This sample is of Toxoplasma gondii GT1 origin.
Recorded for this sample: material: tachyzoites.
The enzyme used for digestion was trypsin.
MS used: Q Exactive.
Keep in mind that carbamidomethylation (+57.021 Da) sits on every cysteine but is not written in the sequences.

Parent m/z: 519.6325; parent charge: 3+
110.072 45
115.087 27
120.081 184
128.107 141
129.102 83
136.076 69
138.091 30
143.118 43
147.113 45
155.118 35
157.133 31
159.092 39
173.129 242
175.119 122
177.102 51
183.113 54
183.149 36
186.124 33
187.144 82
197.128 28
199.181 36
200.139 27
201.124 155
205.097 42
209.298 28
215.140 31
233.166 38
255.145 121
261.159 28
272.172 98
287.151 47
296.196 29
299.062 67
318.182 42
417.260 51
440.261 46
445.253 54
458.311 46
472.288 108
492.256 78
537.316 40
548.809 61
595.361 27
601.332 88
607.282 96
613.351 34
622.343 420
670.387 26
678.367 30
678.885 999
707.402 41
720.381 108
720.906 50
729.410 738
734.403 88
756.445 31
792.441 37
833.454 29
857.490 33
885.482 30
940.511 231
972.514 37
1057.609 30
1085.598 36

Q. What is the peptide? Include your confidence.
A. {"VTLFRPLEESIPR": "99%"}

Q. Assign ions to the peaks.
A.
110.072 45 unknown
115.087 27 unknown
120.081 184 F immonium
128.107 141 unknown
129.102 83 unknown
136.076 69 unknown
138.091 30 unknown
143.118 43 unknown
147.113 45 unknown
155.118 35 unknown
157.133 31 unknown
159.092 39 unknown
173.129 242 a2
175.119 122 y1
177.102 51 unknown
183.113 54 b2-H2O
183.149 36 unknown
186.124 33 unknown
187.144 82 internal TL-CO
197.128 28 internal TL-H2O
199.181 36 unknown
200.139 27 unknown
201.124 155 b2
205.097 42 unknown
209.298 28 unknown
215.140 31 internal TL
233.166 38 internal LF-CO
255.145 121 y2-NH3
261.159 28 internal LF
272.172 98 y2
287.151 47 unknown
296.196 29 b3-H2O
299.062 67 unknown
318.182 42 unknown
417.260 51 internal LFR
440.261 46 unknown
445.253 54 unknown
458.311 46 unknown
472.288 108 y4
492.256 78 unknown
537.316 40 unknown
548.809 61 y9++
595.361 27 unknown
601.332 88 y5
607.282 96 unknown
613.351 34 unknown
622.343 420 y10++
670.387 26 unknown
678.367 30 unknown
678.885 999 y11++
707.402 41 unknown
720.381 108 unknown
720.906 50 unknown
729.410 738 y12++
734.403 88 unknown
756.445 31 unknown
792.441 37 unknown
833.454 29 unknown
857.490 33 unknown
885.482 30 unknown
940.511 231 y8
972.514 37 unknown
1057.609 30 a9
1085.598 36 b9

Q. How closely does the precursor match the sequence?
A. The expected m/z is 519.6314, making the error +2.2 ppm.

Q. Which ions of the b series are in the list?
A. b2 and b9.

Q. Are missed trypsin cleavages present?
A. It has none.